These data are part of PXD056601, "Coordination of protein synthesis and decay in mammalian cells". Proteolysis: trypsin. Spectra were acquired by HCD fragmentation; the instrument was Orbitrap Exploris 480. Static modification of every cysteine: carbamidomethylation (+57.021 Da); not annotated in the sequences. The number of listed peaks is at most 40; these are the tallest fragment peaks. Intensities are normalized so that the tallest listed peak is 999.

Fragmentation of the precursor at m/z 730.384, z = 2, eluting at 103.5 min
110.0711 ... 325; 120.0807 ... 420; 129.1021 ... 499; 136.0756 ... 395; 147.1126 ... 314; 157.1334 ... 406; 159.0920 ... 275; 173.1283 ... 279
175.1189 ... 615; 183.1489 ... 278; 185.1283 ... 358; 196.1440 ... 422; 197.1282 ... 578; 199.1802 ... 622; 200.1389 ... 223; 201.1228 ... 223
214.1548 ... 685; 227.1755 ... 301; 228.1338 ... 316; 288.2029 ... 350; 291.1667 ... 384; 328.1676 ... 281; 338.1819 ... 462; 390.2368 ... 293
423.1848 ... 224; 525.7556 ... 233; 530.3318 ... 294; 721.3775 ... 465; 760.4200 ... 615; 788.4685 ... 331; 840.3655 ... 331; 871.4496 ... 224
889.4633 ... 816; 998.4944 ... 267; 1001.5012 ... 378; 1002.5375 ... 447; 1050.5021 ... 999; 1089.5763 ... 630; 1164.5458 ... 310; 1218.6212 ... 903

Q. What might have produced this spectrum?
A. QIESLETELELR, very high, 99%

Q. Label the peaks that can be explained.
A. 175.1189 -> y1 | 214.1548 -> a2 | 288.2029 -> y2 | 530.3318 -> y4 | 721.3775 -> precursor-18^2+ | 760.4200 -> y6 | 871.4496 -> y7-18 | 889.4633 -> y7 | 1002.5375 -> y8 | 1089.5763 -> y9 | 1218.6212 -> y10

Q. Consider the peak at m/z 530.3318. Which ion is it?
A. m/z 530.3318 represents y4, namely the last 4 residues (LELR), charge 1+.